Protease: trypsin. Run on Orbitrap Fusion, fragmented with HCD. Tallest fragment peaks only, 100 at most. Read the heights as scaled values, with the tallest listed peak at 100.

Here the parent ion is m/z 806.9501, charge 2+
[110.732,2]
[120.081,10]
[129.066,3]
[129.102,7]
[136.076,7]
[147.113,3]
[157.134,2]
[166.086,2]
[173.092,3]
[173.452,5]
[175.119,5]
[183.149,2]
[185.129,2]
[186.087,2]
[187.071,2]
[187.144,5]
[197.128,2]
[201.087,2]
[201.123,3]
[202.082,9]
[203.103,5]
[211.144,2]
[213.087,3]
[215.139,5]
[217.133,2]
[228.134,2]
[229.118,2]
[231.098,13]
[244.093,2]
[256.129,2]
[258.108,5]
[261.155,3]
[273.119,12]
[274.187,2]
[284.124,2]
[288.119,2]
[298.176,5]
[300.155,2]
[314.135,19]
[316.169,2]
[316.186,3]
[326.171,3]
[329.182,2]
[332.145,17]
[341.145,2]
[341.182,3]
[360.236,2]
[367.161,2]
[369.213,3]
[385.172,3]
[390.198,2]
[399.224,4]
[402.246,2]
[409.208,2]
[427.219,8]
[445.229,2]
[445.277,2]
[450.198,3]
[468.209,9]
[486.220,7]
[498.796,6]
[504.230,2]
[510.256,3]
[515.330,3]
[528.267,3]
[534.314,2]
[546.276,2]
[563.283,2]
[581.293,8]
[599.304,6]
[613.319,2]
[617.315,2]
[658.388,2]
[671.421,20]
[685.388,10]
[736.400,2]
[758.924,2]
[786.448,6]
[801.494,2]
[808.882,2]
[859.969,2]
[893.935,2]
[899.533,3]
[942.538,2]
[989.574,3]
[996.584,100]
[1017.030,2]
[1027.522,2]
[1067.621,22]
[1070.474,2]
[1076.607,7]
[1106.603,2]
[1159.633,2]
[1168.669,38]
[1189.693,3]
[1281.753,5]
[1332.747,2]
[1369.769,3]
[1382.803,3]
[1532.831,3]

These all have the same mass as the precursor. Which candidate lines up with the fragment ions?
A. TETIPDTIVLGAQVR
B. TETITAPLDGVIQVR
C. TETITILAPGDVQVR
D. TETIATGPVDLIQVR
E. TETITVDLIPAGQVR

Choice B (TETITAPLDGVIQVR).

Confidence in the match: 0.99
Fragment annotation: internal TA 173.09, y1 175.12, internal PL-28 183.15, internal TI-28 187.14, internal TI-18 197.13, internal LD-28 201.12, a2 203.10, internal PL 211.14, b2-18 213.09, internal TI 215.14, internal QV 228.13, internal LD 229.12, b2 231.10, y2 274.19, internal TIT-18 298.18, b3-18 314.14, internal TIT 316.19, internal PLD 326.17, b3 332.15, y3 402.25, b4-18 427.22, b4 445.23, y9^2 498.80, y4 515.33, b5-18 528.27, y10^2 534.31, b5 546.28, b6-18 599.30, b6 617.32, y6 671.42, y7 786.45, y8 899.53, y9 996.58, y10 1067.62, y11 1168.67, y12 1281.75, y13 1382.80